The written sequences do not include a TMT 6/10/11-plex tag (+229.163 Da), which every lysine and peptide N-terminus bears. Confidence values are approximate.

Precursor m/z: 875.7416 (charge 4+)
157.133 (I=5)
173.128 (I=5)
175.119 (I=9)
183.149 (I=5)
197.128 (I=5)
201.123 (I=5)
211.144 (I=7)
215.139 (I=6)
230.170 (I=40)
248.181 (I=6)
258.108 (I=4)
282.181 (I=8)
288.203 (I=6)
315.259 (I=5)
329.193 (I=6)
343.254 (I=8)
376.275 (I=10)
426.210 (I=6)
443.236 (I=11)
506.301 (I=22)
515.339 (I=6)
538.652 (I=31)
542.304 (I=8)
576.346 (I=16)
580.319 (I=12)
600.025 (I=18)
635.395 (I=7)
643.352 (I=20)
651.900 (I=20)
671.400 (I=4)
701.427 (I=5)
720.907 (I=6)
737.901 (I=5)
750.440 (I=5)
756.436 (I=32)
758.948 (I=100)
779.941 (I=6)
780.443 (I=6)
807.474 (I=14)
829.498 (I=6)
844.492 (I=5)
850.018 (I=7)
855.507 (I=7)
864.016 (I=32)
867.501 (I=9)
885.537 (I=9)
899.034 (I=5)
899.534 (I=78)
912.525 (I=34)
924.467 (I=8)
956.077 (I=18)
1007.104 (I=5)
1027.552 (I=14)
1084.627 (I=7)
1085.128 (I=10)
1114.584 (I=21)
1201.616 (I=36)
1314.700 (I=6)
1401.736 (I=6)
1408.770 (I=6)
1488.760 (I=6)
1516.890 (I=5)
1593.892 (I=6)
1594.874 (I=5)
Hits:
1. KYRIPADVDPLAITSSLSSDGVLTVNGPR (confidence 0.99)
PTMs: only the fixed ones
Molecular formula: C149[13C]8H261N39[15N]2O48
Theoretical neutral mass: 3498.9452 Da
Share of listed intensity explained: 81%
Cleavages seen: 21 of 28
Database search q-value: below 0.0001
Taxon: Equus caballus
Precursor neutral mass: 3498.937 Da
Order taken from the database: K1-D7, G27-P28
Annotation: {"int(SL-CO)": 173.128, "y1": 175.119, "int(IP-CO)": 183.149, "int(IT-H2O)": 197.128, "int(SL)": 201.123, "int(IP)": 211.144, "int(IT)": 215.139, "intact tag": 230.170, "int(IPA)": 282.181, "y3": 329.193, "y4-NH3": 426.210, "y4": 443.236, "b9+++": 506.301, "b10+++": 538.652, "y5": 542.304, "b11+++": 576.346, "b12+++": 600.025, "y6": 643.352, "b7++": 651.900, "b14+++": 671.400, "b8++": 701.427, "b9-NH3++": 750.440, "y7": 756.436, "b9++": 758.948, "b10++": 807.474, "y8": 855.507, "b11++": 864.016, "b12++": 899.534, "y9": 912.525, "b13++": 956.077, "y10": 1027.552, "b16-H2O++": 1084.627, "b16-NH3++": 1085.128, "y11": 1114.584, "y12": 1201.616, "y13": 1314.700, "y14": 1401.736, "y15": 1488.760, "b9": 1516.890}

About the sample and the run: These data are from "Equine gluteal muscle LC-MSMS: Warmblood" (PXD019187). The sample material stems from Equus caballus. Recorded for this sample: strain: Warmblood; material: gluteus medius muscle; mixed groups: myofibrillar myopathy and control horses in one TMT10 set; extract: RIPA buffer protein extract, tryptic peptides. Protease: trypsin. Source instrument: Q Exactive HF.